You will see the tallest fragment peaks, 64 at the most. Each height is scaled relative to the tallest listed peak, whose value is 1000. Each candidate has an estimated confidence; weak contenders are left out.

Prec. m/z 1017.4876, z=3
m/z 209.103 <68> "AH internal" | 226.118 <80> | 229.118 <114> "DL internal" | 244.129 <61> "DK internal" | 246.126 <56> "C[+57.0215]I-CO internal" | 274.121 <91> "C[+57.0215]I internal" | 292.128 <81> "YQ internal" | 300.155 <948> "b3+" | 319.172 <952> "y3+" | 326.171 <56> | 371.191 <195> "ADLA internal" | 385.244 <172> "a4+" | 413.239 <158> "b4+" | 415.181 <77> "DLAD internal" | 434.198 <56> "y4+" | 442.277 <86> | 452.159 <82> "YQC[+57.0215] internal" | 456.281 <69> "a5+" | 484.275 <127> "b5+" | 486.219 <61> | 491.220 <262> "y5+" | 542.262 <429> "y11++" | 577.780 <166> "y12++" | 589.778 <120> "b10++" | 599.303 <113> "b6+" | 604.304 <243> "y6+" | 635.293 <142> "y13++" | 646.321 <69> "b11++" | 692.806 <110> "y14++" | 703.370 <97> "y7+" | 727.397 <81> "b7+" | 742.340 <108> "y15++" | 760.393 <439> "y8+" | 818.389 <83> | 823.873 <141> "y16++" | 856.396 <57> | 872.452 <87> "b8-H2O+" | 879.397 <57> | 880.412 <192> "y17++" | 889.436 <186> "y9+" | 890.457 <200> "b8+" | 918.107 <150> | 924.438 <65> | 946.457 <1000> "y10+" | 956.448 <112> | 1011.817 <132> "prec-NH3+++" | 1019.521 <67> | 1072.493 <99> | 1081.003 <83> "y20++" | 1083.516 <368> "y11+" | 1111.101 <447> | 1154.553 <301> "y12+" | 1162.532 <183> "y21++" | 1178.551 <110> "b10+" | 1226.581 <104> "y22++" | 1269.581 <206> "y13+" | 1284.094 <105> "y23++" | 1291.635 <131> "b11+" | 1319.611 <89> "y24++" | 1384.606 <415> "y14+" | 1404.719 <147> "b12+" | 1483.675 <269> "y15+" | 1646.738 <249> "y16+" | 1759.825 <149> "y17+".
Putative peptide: LADLADKYQC[+57.0215]ILYVDDAHGEGVLGDSGR (confidence 99%)
Elemental formula: C131H204N36O46S
Calculated mass: 3049.4451 Da
Intensity explained: 88%
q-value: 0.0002
Source protein: 8-amino-7-oxononanoate synthase (COPRO5265_1289, B5Y9Z4)
Species: Coprothermobacter proteolyticus
Residues whose order the peaks leave open: L1-D3, Q9-C10, S26-R28

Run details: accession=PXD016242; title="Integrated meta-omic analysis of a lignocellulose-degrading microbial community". Conditions of this sample: organism: SEM1b microbial consortium (Ruminiclostridium thermocellum, Coprothermobacter proteolyticus, Methanothermobacter thermautotrophicus and others); material: cells from culture; medium: spruce cellulose medium; time: 18 h. Digestion enzyme: trypsin. Run on Q Exactive, fragmented with HCD.